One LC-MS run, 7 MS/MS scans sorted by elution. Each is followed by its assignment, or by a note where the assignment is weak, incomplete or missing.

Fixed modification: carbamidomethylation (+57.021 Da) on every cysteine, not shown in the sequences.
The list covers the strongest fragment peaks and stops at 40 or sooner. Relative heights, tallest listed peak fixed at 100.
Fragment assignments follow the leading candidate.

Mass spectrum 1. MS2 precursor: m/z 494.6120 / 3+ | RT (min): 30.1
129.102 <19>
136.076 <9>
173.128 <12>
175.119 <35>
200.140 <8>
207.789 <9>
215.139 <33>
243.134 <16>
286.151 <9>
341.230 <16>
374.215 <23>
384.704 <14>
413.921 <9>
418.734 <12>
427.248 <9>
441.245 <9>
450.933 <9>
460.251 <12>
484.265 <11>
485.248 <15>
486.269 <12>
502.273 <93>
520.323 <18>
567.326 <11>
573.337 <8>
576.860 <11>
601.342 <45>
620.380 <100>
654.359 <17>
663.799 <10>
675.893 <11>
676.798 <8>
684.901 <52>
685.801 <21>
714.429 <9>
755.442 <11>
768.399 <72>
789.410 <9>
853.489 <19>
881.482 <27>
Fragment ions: 502.273 [y4], 768.399 [b7], 601.342 [y5], 175.119 [y1], 881.482 [b8], 374.215 [y3], 853.489 [a8], 654.359 [b6], 485.248 [y4-NH3], 384.704 [b7 2+], 486.269 [b4], 484.265 [y4-H2O], 714.429 [y6], 286.151 [y2-NH3], 441.245 [b8 2+]
Candidate sequences:
1. SERLPANLVQAQR, probability 0.99

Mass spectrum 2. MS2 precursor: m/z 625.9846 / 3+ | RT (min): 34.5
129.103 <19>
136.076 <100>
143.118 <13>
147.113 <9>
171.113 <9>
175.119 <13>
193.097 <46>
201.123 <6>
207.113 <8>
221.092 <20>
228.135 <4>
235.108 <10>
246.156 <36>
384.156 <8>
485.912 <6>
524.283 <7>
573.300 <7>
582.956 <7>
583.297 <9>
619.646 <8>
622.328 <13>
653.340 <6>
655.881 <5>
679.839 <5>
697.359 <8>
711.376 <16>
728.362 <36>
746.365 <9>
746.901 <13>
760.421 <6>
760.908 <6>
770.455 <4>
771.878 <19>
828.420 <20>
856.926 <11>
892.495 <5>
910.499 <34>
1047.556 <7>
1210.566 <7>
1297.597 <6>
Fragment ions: 136.076 [immonium Y], 193.097 [a2], 910.499 [y8], 221.092 [b2], 129.103 [y1-H2O], 711.376 [y12 2+], 746.901 [y13 2+], 143.118 [AV-CO internal], 235.108 [YA internal], 171.113 [AV internal], 147.113 [y1], 207.113 [YA-CO internal], 384.156 [b3], 1047.556 [y9], 524.283 [y9 2+], 201.123 [VT internal], 892.495 [y8-H2O], 228.135 [VQ internal]
Candidate sequences:
1. GYYAVQFHPEVTHTVK, probability 0.90

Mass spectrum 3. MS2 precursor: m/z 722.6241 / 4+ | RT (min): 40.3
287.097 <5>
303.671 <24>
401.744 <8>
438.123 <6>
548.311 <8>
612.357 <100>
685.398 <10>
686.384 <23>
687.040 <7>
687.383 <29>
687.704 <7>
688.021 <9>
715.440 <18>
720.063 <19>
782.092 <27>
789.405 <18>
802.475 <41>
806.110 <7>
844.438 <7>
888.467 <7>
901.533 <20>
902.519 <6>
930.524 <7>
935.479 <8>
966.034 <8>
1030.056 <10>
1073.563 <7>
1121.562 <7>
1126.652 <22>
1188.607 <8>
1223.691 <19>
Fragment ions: 612.357 [y11 2+], 802.475 [y7], 782.092 [y21 3+], 1126.652 [y10], 901.533 [y8], 720.063 [y20 3+], 1223.691 [y11], 715.440 [y6], 1030.056 [y19 2+], 401.744 [y7 2+], 687.040 [y19 3+], 287.097 [DNG internal]
Candidate sequences:
1. ADNGDAWVEAHGEKLAPPQVSAEVLRK, probability 0.90

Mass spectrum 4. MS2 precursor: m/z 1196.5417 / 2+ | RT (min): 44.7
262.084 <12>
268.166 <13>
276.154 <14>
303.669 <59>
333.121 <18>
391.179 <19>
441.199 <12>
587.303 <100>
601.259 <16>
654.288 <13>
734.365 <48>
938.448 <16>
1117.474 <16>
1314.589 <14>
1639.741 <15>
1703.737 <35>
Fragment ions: 587.303 [y5], 734.365 [y6], 1703.737 [y15], 391.179 [y3], 333.121 [ANM[Oxidation] internal], 938.448 [y8], 601.259 [b6-NH3], 1117.474 [b11-H2O], 1639.741 [y15-CH4SO], 1314.589 [y12], 276.154 [y2], 268.166 [b3-H2O], 262.084 [NM[Oxidation] internal]
Candidate sequences:
1. ATIANM[Oxidation]APEYGATM[Oxidation]GFFPVDEK, probability 0.90

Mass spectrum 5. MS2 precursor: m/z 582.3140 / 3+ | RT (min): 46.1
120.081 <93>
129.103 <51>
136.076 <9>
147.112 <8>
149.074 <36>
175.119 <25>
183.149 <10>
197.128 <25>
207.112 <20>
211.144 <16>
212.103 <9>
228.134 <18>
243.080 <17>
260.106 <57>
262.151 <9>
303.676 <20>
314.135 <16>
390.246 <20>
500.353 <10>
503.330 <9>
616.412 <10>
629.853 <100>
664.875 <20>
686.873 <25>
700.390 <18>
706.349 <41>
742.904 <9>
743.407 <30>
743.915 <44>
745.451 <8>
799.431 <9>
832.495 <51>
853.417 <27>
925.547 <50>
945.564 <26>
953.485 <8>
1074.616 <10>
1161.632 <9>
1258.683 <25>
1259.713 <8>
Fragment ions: 629.853 [y11 2+], 260.106 [b2], 832.495 [y7], 743.915 [y13 2+ isotope], 743.407 [y13 2+], 945.564 [y8], 686.873 [y12 2+], 1258.683 [y11], 175.119 [y1], 390.246 [y3], 228.134 [LN internal], 243.080 [b2-NH3], 314.135 [PSE internal], 616.412 [y5], 1074.616 [y9], 1161.632 [y10], 503.330 [y4], 262.151 [y2], 212.103 [NP internal], 745.451 [y6]
Candidate sequences:
1. MQLNPSEISELIKSR, probability 0.99

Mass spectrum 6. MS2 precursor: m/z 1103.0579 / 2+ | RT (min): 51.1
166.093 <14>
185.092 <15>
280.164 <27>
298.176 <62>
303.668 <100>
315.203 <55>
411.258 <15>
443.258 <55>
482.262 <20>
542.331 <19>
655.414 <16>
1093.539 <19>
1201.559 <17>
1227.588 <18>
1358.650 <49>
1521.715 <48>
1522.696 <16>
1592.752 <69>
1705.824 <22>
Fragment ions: 1592.752 [y15], 298.176 [y3-NH3], 315.203 [y3], 443.258 [y5], 1358.650 [y13], 1521.715 [y14], 1705.824 [y16], 482.262 [b5-H2O], 542.331 [y6], 1093.539 [b10], 655.414 [y7], 185.092 [b2-H2O], 411.258 [PSII internal]
Candidate sequences:
1. TTPSIIAYMDDNEVLVGAPAK, probability 0.90

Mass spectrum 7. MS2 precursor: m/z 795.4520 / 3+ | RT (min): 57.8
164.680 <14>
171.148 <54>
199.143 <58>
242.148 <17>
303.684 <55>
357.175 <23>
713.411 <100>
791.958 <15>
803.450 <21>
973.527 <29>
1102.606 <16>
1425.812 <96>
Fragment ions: 713.411 [y14 2+], 1425.812 [y14], 199.143 [b2], 171.148 [a2], 357.175 [LQD internal], 803.450 [y8], 242.148 [LQ internal], 1102.606 [y11]
Candidate sequences:
1. VVLQDFTGVPLLADIAAMRGVAK, probability 0.60

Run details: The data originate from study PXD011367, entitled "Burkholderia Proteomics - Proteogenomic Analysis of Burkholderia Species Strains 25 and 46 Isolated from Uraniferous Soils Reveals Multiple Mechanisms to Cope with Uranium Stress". The material is from Burkholderia sp. H5.7(2011). Two Burkholderia strains isolated from uranium-contaminated soil were grown in microcosms with or without uranyl nitrate to study how they cope with uranium stress. Cell proteomes from treated and untreated cultures at day 1, the time of maximum uranium depletion, were compared by label-free shotgun proteomics alongside genome sequencing. Sample details: strain: SRS-46; genome: SAMN08567954; material: cells; treatment: uranyl nitrate; dose: 1000 µM uranium; time: 1 day; medium: 4 M medium with 0.04% yeast extract. Cleaved with trypsin. MS instrument: Q Exactive.